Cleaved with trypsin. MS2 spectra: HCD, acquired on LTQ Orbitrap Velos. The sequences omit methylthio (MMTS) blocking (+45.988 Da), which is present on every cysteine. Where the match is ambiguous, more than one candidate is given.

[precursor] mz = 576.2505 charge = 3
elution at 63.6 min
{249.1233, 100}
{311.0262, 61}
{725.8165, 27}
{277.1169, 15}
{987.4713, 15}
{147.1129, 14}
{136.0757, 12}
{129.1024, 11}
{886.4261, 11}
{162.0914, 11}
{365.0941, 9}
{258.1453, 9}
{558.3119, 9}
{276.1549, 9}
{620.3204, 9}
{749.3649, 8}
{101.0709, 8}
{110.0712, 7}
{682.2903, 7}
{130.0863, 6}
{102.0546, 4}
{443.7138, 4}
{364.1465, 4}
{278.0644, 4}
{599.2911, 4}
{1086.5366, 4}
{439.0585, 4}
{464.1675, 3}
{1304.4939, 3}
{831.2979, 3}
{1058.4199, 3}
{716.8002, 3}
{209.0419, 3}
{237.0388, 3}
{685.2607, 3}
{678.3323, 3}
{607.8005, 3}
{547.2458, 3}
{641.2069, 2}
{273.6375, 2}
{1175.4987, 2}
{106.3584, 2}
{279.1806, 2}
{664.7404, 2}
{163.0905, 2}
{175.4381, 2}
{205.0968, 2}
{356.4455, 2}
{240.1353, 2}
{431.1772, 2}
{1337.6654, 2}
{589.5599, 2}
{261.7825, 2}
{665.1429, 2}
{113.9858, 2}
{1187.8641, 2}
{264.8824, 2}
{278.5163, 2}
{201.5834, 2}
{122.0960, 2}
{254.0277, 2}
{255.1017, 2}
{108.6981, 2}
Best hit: [+26.0157]-SYSCQVTHEGSTVEK
Estimated probability: 80%
Observed mass: 1725.730 Da
Interpreted peaks: [(147.1129, "y1"), (276.1549, "y2"), (620.3204, "y6"), (749.3649, "y7"), (886.4261, "y8"), (443.7138, "y8++"), (987.4713, "y9"), (1086.5366, "y10"), (607.8005, "y11++"), (682.2903, "y12++"), (725.8165, "y13++"), (277.1169, "b2"), (364.1465, "b3"), (641.2069, "b5"), (129.1024, "y1-H2O"), (130.0863, "y1-NH3"), (258.1453, "y2-H2O"), (273.6375, "y5-NH3++"), (599.2911, "y11-NH3++"), (716.8002, "y13-H2O++"), (249.1233, "a2"), (365.0941, "SCQ internal"), (101.0709, "Imm-Q"), (102.0546, "Imm-E"), (110.0712, "Imm-H"), (136.0757, "Imm-Y")]